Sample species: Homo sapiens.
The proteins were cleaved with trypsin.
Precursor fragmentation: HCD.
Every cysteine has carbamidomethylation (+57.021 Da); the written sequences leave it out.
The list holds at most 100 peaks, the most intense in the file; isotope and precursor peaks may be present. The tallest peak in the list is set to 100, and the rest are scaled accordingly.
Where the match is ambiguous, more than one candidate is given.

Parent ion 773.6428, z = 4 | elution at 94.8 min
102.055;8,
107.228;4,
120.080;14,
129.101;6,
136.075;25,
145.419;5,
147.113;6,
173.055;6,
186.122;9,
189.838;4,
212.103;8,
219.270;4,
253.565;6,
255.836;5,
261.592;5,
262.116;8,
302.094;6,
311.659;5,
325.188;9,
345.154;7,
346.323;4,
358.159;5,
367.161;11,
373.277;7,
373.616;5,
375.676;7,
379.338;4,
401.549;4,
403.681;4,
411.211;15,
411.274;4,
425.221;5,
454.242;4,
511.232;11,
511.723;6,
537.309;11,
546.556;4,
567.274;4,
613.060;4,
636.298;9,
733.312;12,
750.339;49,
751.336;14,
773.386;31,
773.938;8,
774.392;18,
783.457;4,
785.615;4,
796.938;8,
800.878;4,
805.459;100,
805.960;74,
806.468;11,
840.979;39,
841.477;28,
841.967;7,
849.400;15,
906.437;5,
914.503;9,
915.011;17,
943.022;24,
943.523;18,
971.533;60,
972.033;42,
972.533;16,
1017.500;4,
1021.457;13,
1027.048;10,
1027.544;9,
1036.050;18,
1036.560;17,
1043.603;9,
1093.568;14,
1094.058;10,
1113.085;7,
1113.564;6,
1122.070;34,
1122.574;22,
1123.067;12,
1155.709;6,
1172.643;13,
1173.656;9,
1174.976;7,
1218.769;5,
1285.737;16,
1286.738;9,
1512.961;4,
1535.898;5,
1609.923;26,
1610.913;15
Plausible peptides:
  YGKDATNVGDEGGFAPNILENKEGLELLK: fairly confident
Formula: C136H215N35O47 | Calculated mass: 3090.5510 Da | Order taken from the database: Y1-T6, P16-I18, N21-E26
Fragment assignments: {"805.46": "y14++", "805.96": "y14++ isotope", "971.53": "y18++", "750.34": "b7", "972.03": "y18++ isotope", "840.98": "y15++", "1122.07": "y21++", "841.48": "y15++ isotope", "1609.92": "y14", "136.08": "imm. Y", "943.02": "y17++", "1122.57": "y21++ isotope", "1036.05": "y19++", "943.52": "y17++ isotope", "915.01": "y16++ isotope", "1036.56": "y19++ isotope", "1285.74": "y11", "972.53": "y18++ 2nd isotope", "1610.91": "y14 isotope", "849.40": "b8", "120.08": "imm. F", "751.34": "b7 isotope", "1093.57": "y20++", "1021.46": "b10", "1172.64": "y10", "733.31": "b7-NH3", "1123.07": "y21++ 2nd isotope", "806.47": "y14++ 2nd isotope", "367.16": "b7-NH3++", "511.23": "b10++", "537.31": "y14+++", "1027.05": "y19-H2O++", "914.50": "y16++", "1173.66": "y10 isotope", "636.30": "b6", "325.19": "internal-PNI", "1027.54": "y19-H2O++ isotope", "1043.60": "y9", "186.12": "internal-GK", "1286.74": "y11 isotope", "212.10": "internal-PN", "796.94": "y14-NH3++", "102.06": "imm. E", "262.12": "internal-GGF", "373.28": "y3", "375.68": "b7++", "1113.09": "y21-H2O++", "147.11": "y1", "173.06": "internal-GD", "129.10": "y1-H2O", "1113.56": "y21-NH3++", "906.44": "b9", "783.46": "y7-H2O"}